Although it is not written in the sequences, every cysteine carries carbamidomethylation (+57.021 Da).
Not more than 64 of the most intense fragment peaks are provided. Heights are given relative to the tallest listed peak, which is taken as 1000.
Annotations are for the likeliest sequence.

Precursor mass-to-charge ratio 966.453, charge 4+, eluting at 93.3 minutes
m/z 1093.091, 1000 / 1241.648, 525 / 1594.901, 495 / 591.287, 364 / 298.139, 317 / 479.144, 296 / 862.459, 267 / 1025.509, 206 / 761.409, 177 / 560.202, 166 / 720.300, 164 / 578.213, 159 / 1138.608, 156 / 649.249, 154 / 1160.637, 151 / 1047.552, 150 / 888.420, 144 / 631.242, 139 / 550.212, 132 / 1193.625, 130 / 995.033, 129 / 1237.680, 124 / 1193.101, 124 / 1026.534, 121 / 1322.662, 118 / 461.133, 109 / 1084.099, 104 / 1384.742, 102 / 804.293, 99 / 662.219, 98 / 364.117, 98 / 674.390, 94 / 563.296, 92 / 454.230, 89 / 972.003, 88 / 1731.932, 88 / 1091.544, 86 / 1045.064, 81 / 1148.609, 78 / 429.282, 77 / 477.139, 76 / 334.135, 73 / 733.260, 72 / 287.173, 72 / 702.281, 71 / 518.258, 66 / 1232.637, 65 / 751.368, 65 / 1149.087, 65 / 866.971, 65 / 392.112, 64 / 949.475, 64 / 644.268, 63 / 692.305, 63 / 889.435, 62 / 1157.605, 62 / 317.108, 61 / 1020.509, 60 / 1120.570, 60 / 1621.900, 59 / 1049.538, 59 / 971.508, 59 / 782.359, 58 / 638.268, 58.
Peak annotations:
m/z 429.282: y(4)+
m/z 674.390: y(7)+
m/z 761.409: y(8)+
m/z 862.459: y(9)+
m/z 1025.509: y(10)+
m/z 1138.608: y(11)+
m/z 1237.680: y(12)+
m/z 1384.742: y(13)+
m/z 1594.901: y(15)+
m/z 1731.932: y(16)+
m/z 995.033: y(19)++
m/z 1093.091: y(21)++
m/z 1157.605: y(22)++
m/z 1241.648: y(24)++
m/z 364.117: b(3)+
m/z 479.144: b(4)+
m/z 578.213: b(5)+
m/z 649.249: b(6)+
m/z 720.300: b(7)+
m/z 1084.099: y(21)-H2O++
m/z 1148.609: y(22)-H2O++
m/z 1149.087: y(22)-NH3++
m/z 1232.637: y(24)-H2O++
m/z 461.133: b(4)-H2O+
m/z 560.202: b(5)-H2O+
m/z 631.242: b(6)-H2O+
m/z 702.281: b(7)-H2O+
m/z 287.173: int TGK
m/z 298.139: int PAE
m/z 317.108: int SDN
m/z 392.112: int M[Oxidation]ED
m/z 454.230: int PVGAE
m/z 477.139: int SDNC
m/z 591.287: int PVGAEH
Match: SM[Oxidation]EDVAAGQSDNCPAEPVGAEHPLFVLYTSGSTGKPK
Posterior probability: 0.99
Mods: oxidation on M2; Chemical formula: C165H256N44O59S2; Theoretical neutral mass: 3861.7826 Da; Intensity explained: 70%; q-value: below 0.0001; From protein: Acetyl-coenzyme A synthetase (acsA, Q1LL27); Position in protein: 242-278; Species: Cupriavidus metallidurans; Stretches of unproven order: S1-E3, G8-C13, P14-A15, P17-V18, G19-E21, P23-L24, G31-T33, G34-K37

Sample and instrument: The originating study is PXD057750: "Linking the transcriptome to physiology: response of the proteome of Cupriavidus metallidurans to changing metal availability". This one is from Cupriavidus metallidurans CH34. The sample: medium: Tris-buffered mineral salt medium with sodium gluconate. Protein cleavage by trypsin. The instrument was Orbitrap Exploris 480, and the fragmentation method was HCD.